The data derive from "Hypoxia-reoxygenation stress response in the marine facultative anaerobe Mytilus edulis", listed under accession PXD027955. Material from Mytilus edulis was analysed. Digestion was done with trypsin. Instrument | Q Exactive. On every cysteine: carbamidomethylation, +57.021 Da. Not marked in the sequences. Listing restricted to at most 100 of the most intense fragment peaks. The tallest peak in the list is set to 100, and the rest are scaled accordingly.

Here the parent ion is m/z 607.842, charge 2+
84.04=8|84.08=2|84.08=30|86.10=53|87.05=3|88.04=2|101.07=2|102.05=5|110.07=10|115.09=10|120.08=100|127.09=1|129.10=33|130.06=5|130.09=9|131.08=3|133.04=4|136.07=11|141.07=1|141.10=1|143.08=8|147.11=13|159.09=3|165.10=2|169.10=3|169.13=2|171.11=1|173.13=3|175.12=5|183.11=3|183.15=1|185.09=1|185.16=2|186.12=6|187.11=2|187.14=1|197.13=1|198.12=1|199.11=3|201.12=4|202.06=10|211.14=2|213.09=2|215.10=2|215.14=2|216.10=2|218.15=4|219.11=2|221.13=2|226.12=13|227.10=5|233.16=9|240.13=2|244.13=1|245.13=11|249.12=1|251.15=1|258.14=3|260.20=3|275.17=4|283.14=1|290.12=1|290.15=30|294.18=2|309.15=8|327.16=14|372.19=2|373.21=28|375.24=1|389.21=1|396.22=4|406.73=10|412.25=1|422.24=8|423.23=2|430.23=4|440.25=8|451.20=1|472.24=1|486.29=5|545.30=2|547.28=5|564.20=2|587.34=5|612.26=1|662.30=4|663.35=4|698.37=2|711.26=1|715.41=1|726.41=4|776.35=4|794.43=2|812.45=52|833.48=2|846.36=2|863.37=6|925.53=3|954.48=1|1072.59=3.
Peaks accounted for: Imm-E-H2O (84.04) | Imm-K-NH3 (84.08) | Imm-L/I (86.10) | Imm-Q (101.07) | Imm-E (102.05) | a2 (115.09) | Imm-F (120.08) | y1-H2O (129.10) | y1-NH3 (130.09) | b2 (143.08) | y1 (147.11) | int LP-CO (183.15) | int TL-CO (187.14) | int TL-H2O (197.13) | int PQ-CO (198.12) | int PE-CO (199.11) | int LP (211.14) | int TL (215.14) | int AF (219.11) | int PQ (226.12) | int PE (227.10) | y2-H2O (258.14) | b3 (290.15) | int PQT-H2O (309.15) | int PQT (327.16) | y3 (373.21) | y7^2 (406.73) | int LPQT (440.25) | y4 (486.29) | y5 (587.34) | y6-NH3 (698.37) | y7 (812.45) | y8 (925.53) | y9 (1072.59)
Plausible peptides:
* AAFLPQTLPEK - 0.99
Molecular formula: C57H91N13O16
Calculated monoisotopic mass: 1213.6707 Da
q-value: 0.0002
Precursor neutral mass: 1213.669 Da